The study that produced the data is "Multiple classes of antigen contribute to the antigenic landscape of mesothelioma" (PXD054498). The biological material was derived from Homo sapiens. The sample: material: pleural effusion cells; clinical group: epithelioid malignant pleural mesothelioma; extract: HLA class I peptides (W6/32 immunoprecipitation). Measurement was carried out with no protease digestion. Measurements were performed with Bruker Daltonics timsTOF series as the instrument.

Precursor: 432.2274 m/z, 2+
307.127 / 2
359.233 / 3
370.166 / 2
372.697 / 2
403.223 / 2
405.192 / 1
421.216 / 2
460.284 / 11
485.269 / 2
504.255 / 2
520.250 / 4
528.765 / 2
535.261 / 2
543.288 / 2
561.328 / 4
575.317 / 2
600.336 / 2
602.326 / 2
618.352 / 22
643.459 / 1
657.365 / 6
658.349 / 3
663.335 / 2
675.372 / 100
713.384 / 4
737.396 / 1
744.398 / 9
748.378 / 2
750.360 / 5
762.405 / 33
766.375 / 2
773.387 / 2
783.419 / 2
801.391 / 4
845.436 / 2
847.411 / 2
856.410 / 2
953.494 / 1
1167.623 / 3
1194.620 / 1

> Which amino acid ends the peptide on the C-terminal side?
R, arginine.

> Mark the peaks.
y3+	359.233
y4+	460.284
y5+	561.328
y6+	618.352
y7+	675.372
y8+	762.405
y6-H2O+	600.336
y7-H2O+	657.365
y7-NH3+	658.349
y8-H2O+	744.398
y8-H2O++	372.697

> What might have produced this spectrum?
TSGGTTALR
Probability: 0.99

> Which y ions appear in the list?
y3, y4, y5, y6, y7 and y8.

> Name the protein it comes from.
DNA damage-binding protein 1 (DDB1, Q16531), residues 745 to 753.

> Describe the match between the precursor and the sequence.
The calculated m/z comes out at 432.2327, for an error of -12.3 ppm.

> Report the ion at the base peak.
Ion: y7+. m/z: 675.372. Corresponds to the last 7 residues (GGTTALR), charge 1+.